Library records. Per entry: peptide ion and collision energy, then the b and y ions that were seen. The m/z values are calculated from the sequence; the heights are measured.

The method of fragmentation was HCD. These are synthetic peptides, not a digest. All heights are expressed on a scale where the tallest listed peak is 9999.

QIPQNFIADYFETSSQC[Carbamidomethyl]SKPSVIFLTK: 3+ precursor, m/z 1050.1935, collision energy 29
'147.113' '2413' = y1,
'242.150' '5004' = b2,
'248.160' '2749' = y2,
'361.245' '1843' = y3,
'508.313' '3312' = y4,
'791.419' '1297' = y14++,
'841.943' '2004' = y15++,
'904.550' '7539' = y8,
'906.464' '2522' = y16++,
'979.998' '2098' = y17++,
'1061.530' '3427' = y18++,
'1119.043' '3154' = y19++,
'1154.562' '9999' = y20++,
'1211.104' '4546' = y21++,
'1284.638' '2498' = y22++,
'1341.660' '3896' = y23++,
'1454.215' '8714' = y25++

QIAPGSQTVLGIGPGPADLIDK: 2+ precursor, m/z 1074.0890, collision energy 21
'147.113' '427' = y1,
'242.150' '600' = b2,
'262.140' '1117' = y2,
'313.187' '1037' = b3,
'375.224' '545' = y3,
'488.308' '626' = y4,
'554.293' '131' = b6,
'603.335' '377' = y5,
'682.352' '275' = b7,
'771.425' '465' = y7,
'783.400' '634' = b8,
'828.446' '202' = y8,
'882.468' '1800' = b9,
'917.999' '7016' = y19++,
'925.499' '3098' = y9,
'953.518' '2805' = y20++,
'982.520' '9999' = y10,
'995.552' '2220' = b10,
'1052.573' '914' = b11,
'1095.604' '937' = y11,
'1152.626' '3574' = y12,
'1165.658' '4475' = b12,
'1222.679' '1095' = b13,
'1265.710' '1994' = y13,
'1364.778' '691' = y14,
'1376.753' '135' = b15,
'1465.826' '232' = y15,
'1544.843' '115' = b17,
'1772.954' '101' = b19,
'1834.991' '470' = y19,
'1886.038' '109' = b20,
'1906.028' '93' = y20

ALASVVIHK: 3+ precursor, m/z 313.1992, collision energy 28
'147.113' '1662' = y1,
'185.128' '4231' = b2,
'256.166' '517' = b3,
'284.172' '9999' = y2,
'298.200' '953' = y5++,
'341.716' '1556' = y6++,
'343.198' '424' = b4,
'377.235' '721' = y7++,
'397.256' '5024' = y3,
'496.324' '7260' = y4,
'595.393' '3889' = y5,
'682.425' '4343' = y6,
'753.462' '1077' = y7

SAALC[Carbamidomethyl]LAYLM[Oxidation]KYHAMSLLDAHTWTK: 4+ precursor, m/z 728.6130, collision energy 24
'147.113' '1341' = y1,
'159.076' '4792' = b2,
'230.114' '6205' = b3,
'343.198' '1760' = b4,
'372.195' '3779' = y6++,
'486.251' '905' = y8++,
'503.228' '772' = b5,
'535.287' '779' = y4,
'586.309' '645' = y10++,
'616.312' '1704' = b6,
'650.318' '839' = y16+++,
'651.829' '1345' = y11++,
'672.346' '2942' = y5,
'687.348' '2315' = y12++,
'687.349' '2315' = b7,
'688.013' '671' = y17+++,
'742.368' '2243' = y18+++,
'743.383' '1988' = y6,
'755.877' '1213' = y13++,
'766.047' '4343' = y19+++,
'803.741' '4257' = y20+++,
'805.397' '1077' = b14++,
'837.409' '700' = y14++,
'857.085' '9999' = y21+++,
'858.410' '5659' = y7,
'894.780' '3484' = y22+++,
'901.456' '798' = y15++,
'918.459' '5922' = y23+++,
'1031.516' '1305' = y17++,
'1085.031' '1733' = b19++

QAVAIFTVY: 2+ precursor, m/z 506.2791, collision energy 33
'182.081' '9999' = y1,
'281.150' '1754' = y2,
'299.171' '2614' = b3,
'370.208' '2641' = b4,
'483.293' '2685' = b5,
'713.387' '2783' = y6

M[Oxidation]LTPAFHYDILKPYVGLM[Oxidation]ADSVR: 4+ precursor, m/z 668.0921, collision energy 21
'175.119' '261' = y1,
'261.127' '5097' = b2,
'347.663' '1070' = y6++,
'361.219' '536' = y3,
'362.174' '2416' = b3,
'404.205' '456' = y7++,
'407.699' '497' = b7++,
'432.716' '356' = y8++,
'476.246' '553' = y4,
'482.250' '297' = y9++,
'489.231' '325' = b8++,
'547.283' '1570' = y5,
'602.648' '389' = b15+++,
'612.308' '791' = y11++,
'619.326' '255' = y16+++,
'621.655' '230' = b16+++,
'659.350' '2140' = b17+++,
'659.829' '1804' = b11++,
'676.356' '355' = y12++,
'694.319' '1222' = y6,
'708.362' '1128' = b18+++,
'714.035' '342' = y18+++,
'732.898' '313' = y13++,
'737.714' '303' = y19+++,
'770.065' '9999' = y20+++,
'789.440' '350' = y14++,
'803.747' '9613' = y21+++,
'807.403' '201' = y7,
'841.442' '751' = y22+++,
'846.953' '817' = y15++,
'864.424' '653' = y8,
'903.468' '296' = b15++,
'928.485' '729' = y16++,
'931.979' '544' = b16++,
'988.521' '199' = b17++,
'1223.609' '187' = y11

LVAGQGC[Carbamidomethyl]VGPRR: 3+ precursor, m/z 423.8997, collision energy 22
'175.119' '50' = y1,
'213.160' '1025' = b2,
'284.197' '97' = b3,
'401.211' '205' = y7++,
'465.240' '190' = y8++,
'493.751' '1067' = y9++,
'529.270' '9999' = y10++,
'578.804' '1030' = y11++

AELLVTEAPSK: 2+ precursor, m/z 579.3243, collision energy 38
'147.113' '2103' = y1,
'201.087' '9999' = b2,
'234.145' '1467' = y2,
'314.171' '4980' = b3,
'331.198' '9872' = y3,
'402.235' '4150' = y4,
'427.255' '503' = b4,
'531.277' '897' = y5,
'632.325' '3913' = y6,
'731.393' '4567' = y7,
'844.477' '1919' = y8,
'957.562' '757' = y9

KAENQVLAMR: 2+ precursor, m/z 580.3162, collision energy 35
'175.119' '6503' = y1,
'200.139' '930' = b2,
'306.159' '514' = y2,
'329.182' '768' = b3,
'377.197' '1532' = y3,
'490.281' '2263' = y4,
'516.269' '256' = y9++,
'589.349' '2202' = y5,
'670.352' '403' = b6,
'717.408' '1655' = y6,
'783.436' '425' = b7,
'831.451' '3173' = y7,
'854.473' '273' = b8,
'960.493' '4044' = y8,
'985.514' '384' = b9,
'1031.530' '9999' = y9

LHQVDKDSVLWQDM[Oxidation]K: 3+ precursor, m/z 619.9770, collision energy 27
'147.113' '850' = y1,
'251.150' '9999' = b2,
'294.148' '3877' = y2,
'361.203' '152' = b6++,
'362.160' '433' = y5++,
'379.209' '2317' = b3,
'409.175' '1459' = y3,
'418.717' '1466' = b7++,
'462.233' '1380' = b8++,
'478.277' '851' = b4,
'511.767' '1854' = b9++,
'537.234' '2981' = y4,
'568.309' '1992' = b10++,
'569.266' '304' = y9++,
'593.304' '1399' = b5,
'633.313' '366' = y10++,
'661.349' '707' = b11++,
'690.827' '615' = y11++,
'721.399' '450' = b6,
'723.313' '7143' = y5,
'725.378' '283' = b12++,
'740.361' '1284' = y12++,
'782.891' '1528' = b13++,
'804.390' '5004' = y13++,
'836.397' '5234' = y6,
'856.409' '309' = b14++,
'872.920' '399' = y14++,
'923.458' '527' = b8,
'935.466' '660' = y7,
'1022.498' '1670' = y8,
'1022.527' '1670' = b9,
'1135.611' '831' = b10,
'1137.525' '506' = y9,
'1265.620' '94' = y10,
'1321.690' '88' = b11,
'1380.646' '122' = y11

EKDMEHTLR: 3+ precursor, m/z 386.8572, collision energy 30
'175.119' '6025' = y1,
'258.145' '301' = b2,
'263.658' '4397' = y4++,
'288.203' '2927' = y2,
'328.180' '1146' = y5++,
'389.251' '9999' = y3,
'393.700' '1756' = y6++,
'451.213' '5507' = y7++,
'515.261' '414' = y8++,
'526.310' '4914' = y4,
'655.352' '2678' = y5,
'786.393' '799' = y6,
'901.420' '576' = y7